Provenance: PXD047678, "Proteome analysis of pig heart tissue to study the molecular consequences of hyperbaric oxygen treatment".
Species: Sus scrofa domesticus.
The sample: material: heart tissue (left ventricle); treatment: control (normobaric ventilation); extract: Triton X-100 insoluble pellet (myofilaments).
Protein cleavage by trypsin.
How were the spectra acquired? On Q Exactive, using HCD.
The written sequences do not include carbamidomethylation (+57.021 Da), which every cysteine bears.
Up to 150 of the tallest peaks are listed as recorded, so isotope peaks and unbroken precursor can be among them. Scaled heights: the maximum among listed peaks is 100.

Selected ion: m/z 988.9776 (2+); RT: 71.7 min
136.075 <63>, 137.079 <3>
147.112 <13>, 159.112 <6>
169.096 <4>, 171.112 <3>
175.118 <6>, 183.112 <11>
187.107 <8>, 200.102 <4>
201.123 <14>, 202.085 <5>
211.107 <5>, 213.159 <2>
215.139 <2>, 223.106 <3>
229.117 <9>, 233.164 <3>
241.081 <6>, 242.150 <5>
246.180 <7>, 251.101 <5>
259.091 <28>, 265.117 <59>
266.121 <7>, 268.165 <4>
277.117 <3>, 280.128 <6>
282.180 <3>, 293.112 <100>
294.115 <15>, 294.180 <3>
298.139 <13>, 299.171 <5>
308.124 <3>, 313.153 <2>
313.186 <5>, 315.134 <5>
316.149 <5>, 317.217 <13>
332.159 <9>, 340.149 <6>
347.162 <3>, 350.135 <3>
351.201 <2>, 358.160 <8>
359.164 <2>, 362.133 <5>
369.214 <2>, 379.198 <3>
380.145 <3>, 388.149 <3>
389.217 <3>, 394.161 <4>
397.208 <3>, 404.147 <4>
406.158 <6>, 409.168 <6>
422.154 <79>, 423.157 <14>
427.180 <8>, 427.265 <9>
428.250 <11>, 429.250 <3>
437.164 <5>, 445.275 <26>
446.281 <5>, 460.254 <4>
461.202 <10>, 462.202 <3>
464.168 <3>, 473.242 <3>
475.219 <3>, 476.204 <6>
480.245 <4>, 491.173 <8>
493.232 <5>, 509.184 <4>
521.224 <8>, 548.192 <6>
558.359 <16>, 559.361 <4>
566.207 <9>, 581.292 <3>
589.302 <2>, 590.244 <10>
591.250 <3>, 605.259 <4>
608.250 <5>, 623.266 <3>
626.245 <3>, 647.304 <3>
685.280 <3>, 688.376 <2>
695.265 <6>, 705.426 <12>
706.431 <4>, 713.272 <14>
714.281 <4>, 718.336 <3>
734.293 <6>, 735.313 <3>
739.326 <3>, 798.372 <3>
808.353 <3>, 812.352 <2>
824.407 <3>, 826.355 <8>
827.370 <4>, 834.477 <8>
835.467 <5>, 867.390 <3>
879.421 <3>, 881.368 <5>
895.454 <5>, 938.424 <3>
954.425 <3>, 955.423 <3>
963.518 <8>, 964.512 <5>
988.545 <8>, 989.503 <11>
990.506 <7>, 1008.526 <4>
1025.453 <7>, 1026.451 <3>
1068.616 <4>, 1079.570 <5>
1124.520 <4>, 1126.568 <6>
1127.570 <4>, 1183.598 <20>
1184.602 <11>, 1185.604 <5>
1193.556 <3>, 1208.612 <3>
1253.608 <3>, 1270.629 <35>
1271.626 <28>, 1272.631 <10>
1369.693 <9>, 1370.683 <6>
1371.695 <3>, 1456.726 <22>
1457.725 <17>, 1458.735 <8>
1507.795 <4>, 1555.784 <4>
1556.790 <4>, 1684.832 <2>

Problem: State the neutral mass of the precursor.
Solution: M = (m/z − 1.00728) × 2 = 1975.941 Da.

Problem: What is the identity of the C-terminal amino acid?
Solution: K (lysine).

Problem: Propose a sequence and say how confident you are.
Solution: YEEVSVSGYEEFIQAVK, 0.99

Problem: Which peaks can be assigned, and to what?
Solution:
m/z 293.112: b2
m/z 422.154: b3
m/z 136.075: Imm-Y
m/z 265.117: a2
m/z 1270.629: y11
m/z 259.091: internal EE
m/z 1271.626: y11 iso1
m/z 445.275: y4
m/z 1456.726: y13
m/z 1183.598: y10
m/z 1457.725: y13 iso1
m/z 558.359: y5
m/z 294.115: b2 iso1
m/z 201.123: internal EV-CO
m/z 423.157: b3 iso1
m/z 317.217: y3
m/z 147.112: y1
m/z 298.139: internal EVS-H2O
m/z 705.426: y6
m/z 1184.602: y10 iso1
m/z 428.250: y4-NH3
m/z 590.244: b5-H2O
m/z 1272.631: y11 iso2
m/z 1369.693: y12
m/z 229.117: internal EV
m/z 427.265: y4-H2O
m/z 963.518: y8
m/z 834.477: y7
m/z 187.107: internal VS
m/z 521.224: b4
m/z 1458.735: y13 iso2
m/z 358.160: internal EEV
m/z 266.121: a2 iso1
m/z 246.180: y2
m/z 159.112: internal VS-CO
m/z 406.158: internal EEF
m/z 1126.568: y9
m/z 340.149: internal EEV-H2O
m/z 241.081: internal EE-H2O
m/z 608.250: b5
m/z 437.164: internal SGYE
m/z 446.281: y4 iso1
m/z 1185.604: y10 iso2
m/z 211.107: internal EV-H2O
m/z 316.149: internal EVS
m/z 242.150: internal IQ
m/z 313.186: internal IQA
m/z 299.171: internal QAV
m/z 404.147: b3-H2O
m/z 706.431: y6 iso1
m/z 1127.570: y9 iso1
m/z 1555.784: y14
m/z 559.361: y5 iso1
m/z 169.096: internal VS-H2O
m/z 460.254: internal FIQA
m/z 394.161: a3
m/z 1556.790: y14 iso1
m/z 200.102: internal QA
m/z 308.124: internal SGY
m/z 350.135: internal GYE
m/z 137.079: Imm-Y iso1
m/z 389.217: internal FIQ
m/z 591.250: b5-H2O iso1
m/z 429.250: y4-NH3 iso1
m/z 171.112: internal AV
m/z 1253.608: y11-NH3
m/z 388.149: internal EEF-H2O
m/z 277.117: internal EF
m/z 1684.832: y15
m/z 359.164: internal EEV iso1

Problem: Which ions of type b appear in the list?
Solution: b2, b3, b4 and b5.

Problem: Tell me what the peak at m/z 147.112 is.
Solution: The signal at m/z 147.112 corresponds to y1, namely the last residue (K), charge 1+.

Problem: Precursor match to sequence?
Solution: The m/z calculates to 988.9780, so the error is -0.4 ppm.